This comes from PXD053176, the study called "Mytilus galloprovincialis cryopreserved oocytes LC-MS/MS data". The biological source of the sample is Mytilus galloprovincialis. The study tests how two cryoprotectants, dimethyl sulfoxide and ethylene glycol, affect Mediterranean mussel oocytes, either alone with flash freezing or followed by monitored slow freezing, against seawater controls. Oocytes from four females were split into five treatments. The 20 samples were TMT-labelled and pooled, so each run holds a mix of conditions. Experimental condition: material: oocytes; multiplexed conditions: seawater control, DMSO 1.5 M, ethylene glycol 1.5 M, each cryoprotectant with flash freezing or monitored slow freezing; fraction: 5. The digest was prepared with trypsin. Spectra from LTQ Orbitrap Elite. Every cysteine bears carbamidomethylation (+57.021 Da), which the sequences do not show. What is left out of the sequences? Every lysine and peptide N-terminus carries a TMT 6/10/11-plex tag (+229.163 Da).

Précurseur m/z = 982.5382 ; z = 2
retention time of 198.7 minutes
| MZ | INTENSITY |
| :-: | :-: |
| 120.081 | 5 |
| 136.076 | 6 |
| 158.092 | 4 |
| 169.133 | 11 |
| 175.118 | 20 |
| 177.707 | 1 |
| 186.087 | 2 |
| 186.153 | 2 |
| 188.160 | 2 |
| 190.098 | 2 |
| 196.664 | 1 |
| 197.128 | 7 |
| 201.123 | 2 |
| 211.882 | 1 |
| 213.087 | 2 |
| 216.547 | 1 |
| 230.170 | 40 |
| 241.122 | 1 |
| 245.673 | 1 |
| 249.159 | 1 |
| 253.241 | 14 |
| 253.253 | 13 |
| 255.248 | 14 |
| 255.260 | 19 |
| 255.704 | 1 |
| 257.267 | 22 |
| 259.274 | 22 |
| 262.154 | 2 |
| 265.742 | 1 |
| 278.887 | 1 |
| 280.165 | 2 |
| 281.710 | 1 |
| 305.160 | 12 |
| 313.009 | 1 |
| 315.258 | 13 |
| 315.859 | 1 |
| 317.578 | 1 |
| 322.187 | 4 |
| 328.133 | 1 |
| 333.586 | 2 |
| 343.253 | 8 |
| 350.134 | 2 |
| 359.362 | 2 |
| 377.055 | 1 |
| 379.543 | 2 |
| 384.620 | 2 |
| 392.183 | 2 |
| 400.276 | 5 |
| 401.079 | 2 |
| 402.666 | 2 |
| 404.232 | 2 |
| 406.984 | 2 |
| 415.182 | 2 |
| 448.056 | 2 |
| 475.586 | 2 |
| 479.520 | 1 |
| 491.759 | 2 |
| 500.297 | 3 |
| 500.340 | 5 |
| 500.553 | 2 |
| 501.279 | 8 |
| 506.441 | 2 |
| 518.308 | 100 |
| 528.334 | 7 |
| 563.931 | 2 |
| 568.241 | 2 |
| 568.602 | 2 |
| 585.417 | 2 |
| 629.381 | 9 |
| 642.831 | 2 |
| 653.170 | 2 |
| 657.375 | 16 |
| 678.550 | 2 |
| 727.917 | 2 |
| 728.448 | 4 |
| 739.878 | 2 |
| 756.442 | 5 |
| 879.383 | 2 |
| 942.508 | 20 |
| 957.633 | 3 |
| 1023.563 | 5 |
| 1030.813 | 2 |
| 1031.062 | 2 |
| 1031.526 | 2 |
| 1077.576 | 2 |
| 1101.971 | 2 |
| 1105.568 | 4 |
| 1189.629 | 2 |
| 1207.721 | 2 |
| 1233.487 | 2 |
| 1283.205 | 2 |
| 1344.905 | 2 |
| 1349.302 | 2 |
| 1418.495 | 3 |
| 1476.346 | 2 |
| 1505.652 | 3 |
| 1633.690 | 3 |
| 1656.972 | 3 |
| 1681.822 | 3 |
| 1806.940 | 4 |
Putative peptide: IGQEVADYLLDPVFR
Certainty: almost certain
PTMs: only the fixed ones
Backbone bonds with an ion: 10 of 14
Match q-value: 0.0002
From protein: Protoporphyrinogen oxidase (MGAL_10B002553, A0A8B6GG85)
Residues: 157-171
Measured neutral mass: 1963.062 Da
Marked peaks: 518.308 y4; 230.170 whole tag; 175.118 y1; 942.508 b7; 657.375 b4; 315.258 a1; 305.160 y2-17; 169.133 int(PV-28); 629.381 a4; 343.253 b1; 501.279 y4-17; 197.128 int(PV); 528.334 b3; 136.076 imm Y; 756.442 b5; 400.276 b2; 500.340 a3; 120.081 imm F; 728.448 a5; 158.092 y1-17; 322.187 y2; 1105.568 b8; 500.297 y4-18; 350.134 int(ADY); 213.087 int(DP); 1077.576 a8; 404.232 y3-17; 186.087 int(GQ); 415.182 int(EVAD); 392.183 int(DYL)